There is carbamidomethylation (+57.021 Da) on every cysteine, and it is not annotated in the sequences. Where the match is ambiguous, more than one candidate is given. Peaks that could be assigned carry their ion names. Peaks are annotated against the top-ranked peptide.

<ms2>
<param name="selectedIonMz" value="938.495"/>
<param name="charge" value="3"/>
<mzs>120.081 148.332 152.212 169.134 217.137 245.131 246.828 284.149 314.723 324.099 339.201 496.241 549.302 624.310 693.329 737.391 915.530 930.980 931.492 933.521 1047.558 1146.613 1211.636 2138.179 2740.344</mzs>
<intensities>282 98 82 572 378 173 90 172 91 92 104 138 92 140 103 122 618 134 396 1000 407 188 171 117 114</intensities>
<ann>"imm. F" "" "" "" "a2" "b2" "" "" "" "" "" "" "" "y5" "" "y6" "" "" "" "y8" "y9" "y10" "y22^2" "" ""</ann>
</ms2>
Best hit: LMFTELLANPSHLEAVNPVLQGYTR
Match confidence: 90%
Modified residues: none
Calculated monoisotopic mass: 2812.4582 Da
Matched intensity: 49%
Cleavages seen: 7 of 24
Source protein: oxoglutarate dehydrogenase (succinyl-transferring) (Tb11.01.1740, Q383T1)
Taxon: Trypanosoma brucei
Observed mass: 2812.463 Da
Residues whose order the peaks leave open: L1-M2, T4-A15, P18-V19, Q21-R25

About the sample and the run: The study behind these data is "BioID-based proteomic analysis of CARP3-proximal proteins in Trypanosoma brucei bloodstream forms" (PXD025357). Species sampled: Trypanosoma brucei. Sample conditions: material: cells; time: bloodstream form. Cleaved with trypsin. Acquisition was done on Q Exactive. Multiply charged fragments may be listed at their singly charged m/z, since the data were charge-deconvoluted.